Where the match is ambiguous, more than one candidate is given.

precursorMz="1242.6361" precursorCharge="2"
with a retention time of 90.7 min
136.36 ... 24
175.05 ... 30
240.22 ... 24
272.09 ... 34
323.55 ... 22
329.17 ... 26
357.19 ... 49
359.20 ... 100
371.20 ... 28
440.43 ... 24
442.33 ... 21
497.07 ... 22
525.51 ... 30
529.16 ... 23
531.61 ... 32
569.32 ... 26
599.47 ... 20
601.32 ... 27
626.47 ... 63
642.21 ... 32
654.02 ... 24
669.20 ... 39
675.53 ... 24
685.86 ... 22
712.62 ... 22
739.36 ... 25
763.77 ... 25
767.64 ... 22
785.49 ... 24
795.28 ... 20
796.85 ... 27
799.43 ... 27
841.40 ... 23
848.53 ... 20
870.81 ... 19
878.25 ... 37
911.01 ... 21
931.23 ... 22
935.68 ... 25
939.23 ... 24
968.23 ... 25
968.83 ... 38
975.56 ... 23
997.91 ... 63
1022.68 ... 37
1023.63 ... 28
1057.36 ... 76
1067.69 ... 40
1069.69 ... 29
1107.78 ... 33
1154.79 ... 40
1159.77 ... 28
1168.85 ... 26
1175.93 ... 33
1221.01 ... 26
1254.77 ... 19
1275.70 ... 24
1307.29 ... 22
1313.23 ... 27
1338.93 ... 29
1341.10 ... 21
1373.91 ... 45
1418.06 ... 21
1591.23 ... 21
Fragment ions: y1 +R = 175.05, y2 +P = 272.09, y3 +S = 359.20, y5 +AV = 529.16, y6 +P = 626.47, y10 = 1159.77, y12 +DV = 1373.91, b6 = 599.47, b7 +I = 712.62, b8 +S = 799.43, y4-H2O = 440.43, a5 = 442.33
Best candidate: LIEGGEISAAGLDVFEQEPAVSPR (fairly confident)
Modified residues: none; Molecular formula: C109H174N28O38; Theoretical neutral mass: 2483.2544 Da; Precursor error: +1.3 ppm; Backbone bonds with an ion: 10 of 23; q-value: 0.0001; Protein: D-glycerate dehydrogenase (BK022_06510, A0A1S1P7U0); Protein positions: 258-281; Stretches of unproven order: L1-E6, A9-L12, D13-V14, F15-E18, A20-V21

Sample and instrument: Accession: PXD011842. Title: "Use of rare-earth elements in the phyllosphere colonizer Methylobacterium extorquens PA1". Sample: Methylorubrum extorquens PA1. Recorded for this sample: strain: PA1; material: bacterial cells. The digesting enzyme was trypsin. Tandem mass spectra were obtained on Orbitrap Fusion by means of HCD fragmentation. Fragments were measured at unit resolution, so match them within 0.5 m/z.